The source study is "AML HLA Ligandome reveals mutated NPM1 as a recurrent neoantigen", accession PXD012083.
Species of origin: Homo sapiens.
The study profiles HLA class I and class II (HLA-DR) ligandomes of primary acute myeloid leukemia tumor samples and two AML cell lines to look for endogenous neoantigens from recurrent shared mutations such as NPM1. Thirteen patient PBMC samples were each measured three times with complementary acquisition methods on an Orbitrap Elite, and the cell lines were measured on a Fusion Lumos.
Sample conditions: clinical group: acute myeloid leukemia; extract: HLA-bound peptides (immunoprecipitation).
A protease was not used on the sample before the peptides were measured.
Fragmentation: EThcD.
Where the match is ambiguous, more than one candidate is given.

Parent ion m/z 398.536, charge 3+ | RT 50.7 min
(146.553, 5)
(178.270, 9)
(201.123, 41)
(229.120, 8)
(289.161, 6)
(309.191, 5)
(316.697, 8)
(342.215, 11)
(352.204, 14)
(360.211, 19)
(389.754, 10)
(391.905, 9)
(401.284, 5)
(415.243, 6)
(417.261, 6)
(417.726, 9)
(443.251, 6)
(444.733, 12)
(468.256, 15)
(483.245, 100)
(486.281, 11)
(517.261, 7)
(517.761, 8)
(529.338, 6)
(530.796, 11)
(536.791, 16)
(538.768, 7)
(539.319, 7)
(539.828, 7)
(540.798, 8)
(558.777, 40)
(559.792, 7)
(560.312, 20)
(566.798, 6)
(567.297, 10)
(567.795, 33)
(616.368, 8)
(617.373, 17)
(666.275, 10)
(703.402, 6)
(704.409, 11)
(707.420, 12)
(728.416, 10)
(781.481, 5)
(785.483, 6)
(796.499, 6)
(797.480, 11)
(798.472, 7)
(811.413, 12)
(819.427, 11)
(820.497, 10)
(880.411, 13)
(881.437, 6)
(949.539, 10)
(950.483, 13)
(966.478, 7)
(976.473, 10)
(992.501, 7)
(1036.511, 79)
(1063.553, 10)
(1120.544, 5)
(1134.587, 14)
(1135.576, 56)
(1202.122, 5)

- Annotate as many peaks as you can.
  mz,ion
201.123,a2
229.120,b2
316.697,y5^2+
352.204,z6^2+
360.211,y6^2+
415.243,y3-NH3
417.261,z3+H
417.726,y7^2+
483.245,y8^2+
529.338,z4
616.368,z5
617.373,z5+H
666.275,c6
703.402,z6
704.409,z6+H
880.411,c8
1036.511,c9

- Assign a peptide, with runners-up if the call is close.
  - DIMDSSLTRR (0.99)

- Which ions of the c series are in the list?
  c6, c8 and c9.

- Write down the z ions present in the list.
  z4, z5 and z6.

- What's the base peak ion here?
  The peak at m/z 483.245 comes from y8^2+, that is, the last 8 residues (MDSSLTRR), charge 2+.

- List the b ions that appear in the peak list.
  b2.